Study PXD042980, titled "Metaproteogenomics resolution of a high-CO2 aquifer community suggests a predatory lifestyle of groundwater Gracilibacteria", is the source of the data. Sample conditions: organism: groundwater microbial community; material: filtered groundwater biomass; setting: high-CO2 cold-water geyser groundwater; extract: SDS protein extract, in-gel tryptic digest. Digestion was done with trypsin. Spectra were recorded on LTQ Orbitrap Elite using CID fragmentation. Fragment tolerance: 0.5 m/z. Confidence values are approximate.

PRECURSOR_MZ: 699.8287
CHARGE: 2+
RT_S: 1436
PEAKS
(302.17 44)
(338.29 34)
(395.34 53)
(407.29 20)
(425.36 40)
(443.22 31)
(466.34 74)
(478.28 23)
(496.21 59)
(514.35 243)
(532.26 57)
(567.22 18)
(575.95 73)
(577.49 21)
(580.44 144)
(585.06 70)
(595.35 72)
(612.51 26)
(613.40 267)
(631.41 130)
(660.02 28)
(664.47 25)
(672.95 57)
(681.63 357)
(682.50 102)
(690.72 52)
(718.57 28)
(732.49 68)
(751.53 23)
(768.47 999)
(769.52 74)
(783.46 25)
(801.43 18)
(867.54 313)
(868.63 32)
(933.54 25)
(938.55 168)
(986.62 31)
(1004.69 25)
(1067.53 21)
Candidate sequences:
  ETTEAVSTNAGYR, 0.99
Modified residues: none | Monoisotopic mass: 1397.6423 Da | Precursor mass error: +0.4 ppm | Precursor neutral mass: 1397.643 Da | Residues whose order the peaks leave open: E1-T2, Y12-R13
Ions assigned: 338.29 y2 | 395.34 y3 | 443.22 b4-H2O | 466.34 y4 | 514.35 b5-H2O | 532.26 b5 | 580.44 y5 | 585.06 y11^2+ | 613.40 b6-H2O | 631.41 b6 | 664.47 y6-NH3 | 681.63 y6 | 682.50 y6 13C | 718.57 b7 | 751.53 y7-NH3 | 768.47 y7 | 769.52 y7 13C | 801.43 b8-H2O | 867.54 y8 | 868.63 y8 13C | 933.54 b9 | 938.55 y9 | 986.62 b10-H2O | 1004.69 b10 | 1067.53 y10